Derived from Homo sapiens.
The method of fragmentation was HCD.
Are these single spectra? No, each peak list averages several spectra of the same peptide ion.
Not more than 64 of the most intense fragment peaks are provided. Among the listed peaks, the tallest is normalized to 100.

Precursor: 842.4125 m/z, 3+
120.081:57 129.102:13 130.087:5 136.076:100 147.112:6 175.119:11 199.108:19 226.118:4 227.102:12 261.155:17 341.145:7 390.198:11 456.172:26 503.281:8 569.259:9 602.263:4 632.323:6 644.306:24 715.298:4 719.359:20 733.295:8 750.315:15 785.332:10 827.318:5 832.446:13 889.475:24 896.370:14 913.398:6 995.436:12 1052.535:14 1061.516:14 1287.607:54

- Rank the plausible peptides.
  YNGGINMYVLLPENDLSEIENK
Match probability: 99%

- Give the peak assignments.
  m/z 147.112: y1
m/z 261.155: y2
m/z 390.198: y3
m/z 503.281: y4
m/z 632.323: y5
m/z 719.359: y6
m/z 832.446: y7
m/z 1061.516: y9
m/z 1287.607: y11
m/z 644.306: y11 2+
m/z 750.315: b7
m/z 913.398: b8
m/z 129.102: y1-H2O
m/z 130.087: y1-NH3
m/z 602.263: b6-NH3
m/z 733.295: b7-NH3
m/z 896.370: b8-NH3
m/z 995.436: b9-NH3
m/z 199.108: internal-PE-CO
m/z 227.102: internal-PE
m/z 341.145: internal-PEN
m/z 456.172: internal-PEND
m/z 569.259: internal-PENDL
m/z 136.076: immonium Y

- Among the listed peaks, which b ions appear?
  b7 and b8.

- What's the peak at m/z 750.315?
  m/z 750.315: b7, the first 7 residues (YNGGINM), charge 1+.

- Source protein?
  Serpin B7 (SERPINB7, O75635), residues 231 to 252.

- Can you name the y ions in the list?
  y1, y2, y3, y4, y5, y6, y7, y9 and y11.